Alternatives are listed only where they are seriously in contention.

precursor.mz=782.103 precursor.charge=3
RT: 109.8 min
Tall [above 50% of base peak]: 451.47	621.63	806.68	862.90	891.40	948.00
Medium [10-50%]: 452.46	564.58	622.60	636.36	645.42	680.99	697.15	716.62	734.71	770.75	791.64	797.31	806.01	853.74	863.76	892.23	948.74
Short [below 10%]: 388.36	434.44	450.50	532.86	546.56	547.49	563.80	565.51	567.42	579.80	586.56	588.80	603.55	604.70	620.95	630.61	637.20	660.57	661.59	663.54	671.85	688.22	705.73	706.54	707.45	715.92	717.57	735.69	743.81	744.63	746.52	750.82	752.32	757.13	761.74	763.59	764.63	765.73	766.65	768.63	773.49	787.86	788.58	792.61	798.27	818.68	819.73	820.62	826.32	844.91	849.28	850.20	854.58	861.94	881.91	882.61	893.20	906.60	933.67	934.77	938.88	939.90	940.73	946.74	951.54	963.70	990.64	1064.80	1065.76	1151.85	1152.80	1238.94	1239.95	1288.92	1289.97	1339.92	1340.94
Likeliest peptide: [+304.2071]-ELLMN[+0.9840]GTSSTAEAIGLK[+304.2071]
Estimated confidence: high, 95%
PTMs: a TMTpro tag on the N-terminus, deamidation on N5 and a TMTpro tag on K17; Elemental formula: C89[13C]14H176N20[15N]4O34S; Theoretical neutral mass: 2343.2853 Da; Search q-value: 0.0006; Source protein: Double-stranded RNA-binding protein Staufen homolog 2 (STAU2, Q9NUL3); Precursor neutral mass: 2343.287 Da; Stretches of unproven order: E1-L3, N5-G6, S9-A11
Marked peaks: 451.47 = y1, 452.46 = y1 iso1, 546.56 = y2-H2O, 564.58 = y2, 565.51 = y2 iso1, 603.55 = y3-H2O, 604.70 = y3-H2O iso1, 621.63 = y3, 622.60 = y3 iso1, 660.57 = b3, 697.15 = b11-H2O 2+, 716.62 = y4-H2O, 717.57 = y4-H2O iso1, 734.71 = y4, 735.69 = y4 iso1, 761.74 = b12-H2O 2+, 770.75 = b12 2+, 791.64 = b4, 792.61 = b4 iso1, 797.31 = b13-H2O 2+, 806.01 = b13 2+, 853.74 = b14-H2O 2+, 862.90 = b14 2+, 891.40 = b15 2+, 934.77 = y6, 963.70 = b6, 1064.80 = b7, 1065.76 = b7 iso1, 1151.85 = b8, 1152.80 = b8 iso1

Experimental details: In terms of species, the sample is from Homo sapiens. Recorded for this sample: strain: Ramos; material: cells. Cleaved with trypsin. Spectra were acquired by CID fragmentation. The fragment scans are low resolution (about ±0.5 m/z).